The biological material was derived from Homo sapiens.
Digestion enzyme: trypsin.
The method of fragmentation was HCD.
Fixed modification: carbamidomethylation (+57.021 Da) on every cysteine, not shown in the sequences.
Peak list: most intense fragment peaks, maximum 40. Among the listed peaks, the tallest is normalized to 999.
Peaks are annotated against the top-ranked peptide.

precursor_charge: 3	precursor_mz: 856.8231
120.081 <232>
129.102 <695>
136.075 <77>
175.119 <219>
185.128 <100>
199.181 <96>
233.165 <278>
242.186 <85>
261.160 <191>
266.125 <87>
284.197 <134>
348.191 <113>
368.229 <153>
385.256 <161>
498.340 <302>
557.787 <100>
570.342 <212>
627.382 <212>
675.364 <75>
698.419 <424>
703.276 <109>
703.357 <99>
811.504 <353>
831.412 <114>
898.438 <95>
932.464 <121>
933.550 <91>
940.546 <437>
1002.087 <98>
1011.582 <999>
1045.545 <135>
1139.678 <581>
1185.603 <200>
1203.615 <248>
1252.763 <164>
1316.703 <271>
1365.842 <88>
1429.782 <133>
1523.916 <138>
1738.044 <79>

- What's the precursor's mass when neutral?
  The m/z less the proton mass (1.00728), all multiplied by 3, is 2567.447 Da.

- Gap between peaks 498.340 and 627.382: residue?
  It works out to 129.042, which fits glutamate (E) (residue mass 129.043).

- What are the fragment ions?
  y1	175.119
y3	385.256
y4	498.340
y5	627.382
y6	698.419
y7	811.504
y8	940.546
y9	1011.582
y10	1139.678
y10²⁺	570.342
y11	1252.763
y12	1365.842
y14	1523.916
y16	1738.044
y17²⁺	933.550
y18²⁺	1002.087
b2	261.160
b3	348.191
b6	703.357
b7	831.412
b8	932.464
b9	1045.545
b11	1203.615
b12	1316.703
b13	1429.782
y3-NH3	368.229
b10-H2O²⁺	557.787
b11-H2O	1185.603
a2	233.165
a6	675.364
AL internal	185.128
IK internal	242.186
HQ internal	266.125
imm(F)	120.081

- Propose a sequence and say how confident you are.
  1) IFSFAHQTISALIKAELAELPLR | 0.99

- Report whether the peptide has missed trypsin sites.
  After K14; 1 in total.